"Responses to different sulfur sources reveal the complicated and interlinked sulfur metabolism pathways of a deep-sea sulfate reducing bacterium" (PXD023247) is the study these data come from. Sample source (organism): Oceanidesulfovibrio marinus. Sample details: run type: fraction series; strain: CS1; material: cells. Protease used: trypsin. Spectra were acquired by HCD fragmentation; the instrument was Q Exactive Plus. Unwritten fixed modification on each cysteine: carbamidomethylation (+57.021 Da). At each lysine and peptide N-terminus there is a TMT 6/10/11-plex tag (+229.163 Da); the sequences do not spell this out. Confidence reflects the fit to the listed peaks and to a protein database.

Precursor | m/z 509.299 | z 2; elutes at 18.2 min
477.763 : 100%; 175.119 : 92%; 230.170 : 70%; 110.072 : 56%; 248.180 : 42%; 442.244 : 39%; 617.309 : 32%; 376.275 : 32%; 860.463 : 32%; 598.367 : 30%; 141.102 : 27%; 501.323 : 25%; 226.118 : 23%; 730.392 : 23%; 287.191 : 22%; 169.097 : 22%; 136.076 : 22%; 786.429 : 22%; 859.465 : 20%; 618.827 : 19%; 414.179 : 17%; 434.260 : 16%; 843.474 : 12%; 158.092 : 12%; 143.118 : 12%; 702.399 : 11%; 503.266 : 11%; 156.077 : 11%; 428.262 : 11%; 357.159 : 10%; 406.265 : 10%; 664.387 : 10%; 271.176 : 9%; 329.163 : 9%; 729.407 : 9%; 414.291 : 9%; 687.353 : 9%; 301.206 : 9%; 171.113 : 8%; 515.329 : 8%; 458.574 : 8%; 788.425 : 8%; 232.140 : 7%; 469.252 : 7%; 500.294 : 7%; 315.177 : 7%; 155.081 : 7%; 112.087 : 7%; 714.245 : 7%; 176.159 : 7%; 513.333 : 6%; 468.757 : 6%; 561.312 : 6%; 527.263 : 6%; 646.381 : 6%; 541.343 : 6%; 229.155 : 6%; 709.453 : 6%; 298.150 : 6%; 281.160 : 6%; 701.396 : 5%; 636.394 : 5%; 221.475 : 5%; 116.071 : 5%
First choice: SGENILR 95%
Modifications: only the fixed ones
Molecular formula: C40[13C]4H77N12[15N]O14
Monoisotopic mass: 1016.5817 Da
Share of listed intensity explained: 27%
Bond coverage: 5 of 6
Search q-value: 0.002
Protein: HD domain-containing protein (DQK91_10215, A0A6P1ZKZ5)
Protein positions: 392-398
Protein's organism: Oceanidesulfovibrio marinus
Observed mass: 1016.583 Da
Peak assignments: 112.09 imm R-17; 158.09 y1-17; 175.12 y1; 230.17 whole tag; 271.18 y2-17; 500.29 prec-18(2+); 503.27 b3; 515.33 y4; 617.31 b4; 701.40 y6; 702.40 a5; 730.39 b5; 843.47 b6